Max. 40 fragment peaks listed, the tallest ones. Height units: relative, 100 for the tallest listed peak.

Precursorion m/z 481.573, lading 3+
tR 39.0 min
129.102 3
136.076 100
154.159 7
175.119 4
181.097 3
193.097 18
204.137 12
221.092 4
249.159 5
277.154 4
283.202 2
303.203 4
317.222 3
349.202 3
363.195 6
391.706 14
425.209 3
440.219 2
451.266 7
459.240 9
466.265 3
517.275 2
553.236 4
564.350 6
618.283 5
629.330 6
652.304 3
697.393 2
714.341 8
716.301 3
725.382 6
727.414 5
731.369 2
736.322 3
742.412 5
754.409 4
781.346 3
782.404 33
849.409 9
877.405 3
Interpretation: HGATEGYYIYLR
Estimated probability: 0.90
Calculated monoisotopic mass: 1441.6990 Da | Share of listed intensity explained: 40% | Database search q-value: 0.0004 | Precursor neutral mass: 1441.697 Da | Residues whose order the peaks leave open: H1-G6, Y10-L11
Labelled peaks: 136.076 imm. Y | 175.119 y1 | 440.219 int YYI | 451.266 y3 | 553.236 b6 | 564.350 y4 | 716.301 b7 | 727.414 y5

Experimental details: Sample conditions: organism: Metallosphaera javensis and Candidatus Micrarchaeota ARM-1; material: whole cells; treatment: co-culture with symbiont ARM-1. The proteins underwent trypsin digestion. The instrument was Orbitrap Exploris 480, and the fragmentation method was HCD.